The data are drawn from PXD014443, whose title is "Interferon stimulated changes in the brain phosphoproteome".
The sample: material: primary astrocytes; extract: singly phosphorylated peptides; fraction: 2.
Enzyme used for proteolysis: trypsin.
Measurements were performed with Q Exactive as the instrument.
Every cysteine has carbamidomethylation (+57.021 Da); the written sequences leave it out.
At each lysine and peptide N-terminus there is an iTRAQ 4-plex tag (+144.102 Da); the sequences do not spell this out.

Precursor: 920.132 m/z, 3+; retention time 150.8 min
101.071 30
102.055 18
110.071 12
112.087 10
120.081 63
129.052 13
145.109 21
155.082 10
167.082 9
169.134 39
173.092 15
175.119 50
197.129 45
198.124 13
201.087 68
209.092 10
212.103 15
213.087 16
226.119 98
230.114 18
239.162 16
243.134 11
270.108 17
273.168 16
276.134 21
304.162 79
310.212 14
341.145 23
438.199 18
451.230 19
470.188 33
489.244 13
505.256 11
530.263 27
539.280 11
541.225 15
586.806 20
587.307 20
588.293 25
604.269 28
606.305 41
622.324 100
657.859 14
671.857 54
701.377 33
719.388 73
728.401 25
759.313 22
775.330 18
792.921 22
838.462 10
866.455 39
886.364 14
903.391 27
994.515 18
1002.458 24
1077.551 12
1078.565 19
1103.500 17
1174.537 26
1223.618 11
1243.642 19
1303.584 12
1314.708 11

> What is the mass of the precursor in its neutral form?
A neutral mass of 2757.374 Da follows from (m/z − 1.00728) × 3.

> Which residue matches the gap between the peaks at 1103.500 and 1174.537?
The interval measures 71.037 and matches alanine (A), residue mass 71.037.

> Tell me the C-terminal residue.
Arginine, R.

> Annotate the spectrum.
175.119 y1 +R, 304.162 y2 +E, 775.330 y6, 903.391 y7 +Q, 1002.458 y8 +V, 1103.500 y9 +T, 1174.537 y10 +A, 1303.584 y11 +E, 273.168 b1 +Q, 489.244 b3 +TD, 604.269 b4 +D, 530.263 b8^2, 586.806 b9^2 +I, 1243.642 b10 +A, 622.324 b10^2, 671.857 b11^2 +V, 728.401 b12^2 +L, 792.921 b13^2 +E, 886.364 y7-NH3, 719.388 b12-H2O^2, 101.071 Imm-Q, 102.055 Imm-E, 112.087 Imm-R-NH3, 145.109 tag ion, 587.307 b9^2 13C

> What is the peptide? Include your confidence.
{"QTDDLRGEIAVLEATVQNNQDER": "99%"}

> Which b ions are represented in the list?
b1, b3, b4, b8, b9, b10, b11, b12 and b13.

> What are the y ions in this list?
y1, y2, y6, y7, y8, y9, y10 and y11.

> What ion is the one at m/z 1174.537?
The m/z 1174.537 peak is y10, meaning the last 10 residues (ATVQNNQDER), charge 1+.

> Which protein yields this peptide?
Early endosome antigen 1 (Eea1, Q8BL66), residues 1270 to 1292.